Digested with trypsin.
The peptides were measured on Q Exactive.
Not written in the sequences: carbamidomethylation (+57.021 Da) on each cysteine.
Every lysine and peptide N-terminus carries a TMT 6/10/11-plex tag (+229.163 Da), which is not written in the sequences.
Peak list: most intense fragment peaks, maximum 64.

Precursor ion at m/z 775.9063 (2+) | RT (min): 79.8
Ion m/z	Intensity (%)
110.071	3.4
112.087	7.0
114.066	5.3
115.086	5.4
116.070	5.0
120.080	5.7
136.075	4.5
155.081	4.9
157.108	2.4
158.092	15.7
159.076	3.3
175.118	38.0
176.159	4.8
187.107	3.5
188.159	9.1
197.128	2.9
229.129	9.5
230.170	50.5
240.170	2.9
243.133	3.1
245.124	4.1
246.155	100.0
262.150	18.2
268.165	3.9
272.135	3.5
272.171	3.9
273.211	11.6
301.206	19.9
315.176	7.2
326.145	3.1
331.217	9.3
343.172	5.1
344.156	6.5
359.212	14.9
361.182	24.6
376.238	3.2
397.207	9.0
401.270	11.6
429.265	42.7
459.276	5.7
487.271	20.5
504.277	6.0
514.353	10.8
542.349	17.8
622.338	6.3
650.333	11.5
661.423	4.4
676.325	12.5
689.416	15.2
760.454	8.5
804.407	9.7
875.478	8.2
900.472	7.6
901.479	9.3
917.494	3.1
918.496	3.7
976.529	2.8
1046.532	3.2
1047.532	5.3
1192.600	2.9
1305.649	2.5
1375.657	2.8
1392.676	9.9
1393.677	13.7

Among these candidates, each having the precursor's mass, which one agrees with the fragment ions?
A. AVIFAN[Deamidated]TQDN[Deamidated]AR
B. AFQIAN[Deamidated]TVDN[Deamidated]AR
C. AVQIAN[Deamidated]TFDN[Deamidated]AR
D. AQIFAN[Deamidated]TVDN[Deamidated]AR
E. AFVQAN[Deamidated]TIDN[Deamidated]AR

The answer is D. Per candidate, the matched b and y ions number 5 for A, 10 for B, 5 for C, 12 for D and 5 for E.

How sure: very strong
Labelled peaks: 175.118 y1 | 246.155 y2 | 361.182 y3 | 676.325 y6 | 301.206 b1 | 429.265 b2 | 542.349 b3 | 689.416 b4 | 760.454 b5 | 875.478 b6 | 976.529 b7 | 1305.649 b10 | 157.108 y1-H2O | 158.092 y1-NH3 | 229.129 y2-NH3 | 343.172 y3-H2O | 344.156 y3-NH3 | 273.211 a1 | 401.270 a2 | 514.353 a3 | 661.423 a4 | 112.087 imm R-NH3 | 120.080 imm F | 230.170 intact tag